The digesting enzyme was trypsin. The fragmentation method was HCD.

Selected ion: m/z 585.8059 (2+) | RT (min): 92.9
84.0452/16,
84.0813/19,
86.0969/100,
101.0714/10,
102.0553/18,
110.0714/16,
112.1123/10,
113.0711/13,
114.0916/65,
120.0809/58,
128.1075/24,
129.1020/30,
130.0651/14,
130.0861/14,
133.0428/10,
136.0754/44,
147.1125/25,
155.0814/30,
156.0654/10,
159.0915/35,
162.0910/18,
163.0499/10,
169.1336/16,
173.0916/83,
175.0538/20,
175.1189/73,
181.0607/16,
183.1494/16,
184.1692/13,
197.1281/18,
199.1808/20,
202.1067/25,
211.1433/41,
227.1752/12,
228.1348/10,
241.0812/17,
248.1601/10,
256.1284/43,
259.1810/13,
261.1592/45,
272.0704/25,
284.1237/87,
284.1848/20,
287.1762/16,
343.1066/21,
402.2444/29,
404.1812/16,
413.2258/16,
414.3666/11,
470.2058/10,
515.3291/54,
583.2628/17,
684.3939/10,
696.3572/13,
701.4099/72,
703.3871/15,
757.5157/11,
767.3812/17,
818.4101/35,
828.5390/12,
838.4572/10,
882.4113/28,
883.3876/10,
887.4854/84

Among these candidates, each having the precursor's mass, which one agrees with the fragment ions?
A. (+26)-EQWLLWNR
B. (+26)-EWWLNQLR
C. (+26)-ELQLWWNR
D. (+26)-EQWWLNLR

Pick D, (+26)-EQWWLNLR. Matched b and y ions stand at 6 for A, 2 for B, 2 for C and 8 for D.

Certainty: probable, 90%
Annotation: 86.10 immonium L/I; 284.12 b2+; 887.49 y6+; 175.12 y1+; 701.41 y5+; 515.33 y4+; 256.13 a2+; 159.09 immonium W; 402.24 y3+; 102.06 immonium E; 84.05 immonium E-H2O; 101.07 immonium Q; 470.21 b3+; 156.07 b1+